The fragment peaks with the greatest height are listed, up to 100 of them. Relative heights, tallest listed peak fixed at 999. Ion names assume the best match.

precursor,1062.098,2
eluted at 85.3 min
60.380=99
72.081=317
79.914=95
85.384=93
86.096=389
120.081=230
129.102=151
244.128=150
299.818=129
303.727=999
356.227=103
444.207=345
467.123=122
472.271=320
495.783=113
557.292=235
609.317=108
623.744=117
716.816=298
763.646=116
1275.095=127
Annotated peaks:
y4 472.27
b3 +SGV 244.13
b5 +AE 444.21
b6 +I 557.29
y1-18 129.10
V immonium 72.08
L/I immonium 86.10
Rank 1: SGVAEIIALAEYLLAHPEVK [60%]; else something unlisted [40%]
Neutral mass: 2122.181 Da

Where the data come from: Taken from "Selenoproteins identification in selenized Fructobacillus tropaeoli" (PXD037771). The sample comes from Fructobacillus tropaeoli. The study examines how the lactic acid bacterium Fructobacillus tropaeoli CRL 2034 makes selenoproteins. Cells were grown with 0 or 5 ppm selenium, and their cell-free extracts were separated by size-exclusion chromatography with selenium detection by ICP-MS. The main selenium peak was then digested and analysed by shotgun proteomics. Recorded for this sample: strain: CRL 2034; material: cell-free extract; medium: MRSf; time: 24 h growth; extract: size-exclusion chromatography selenium peak fraction, trypsin digest. Cleavage enzyme: trypsin. Note that the data were acquired on Q Exactive HF with HCD fragmentation.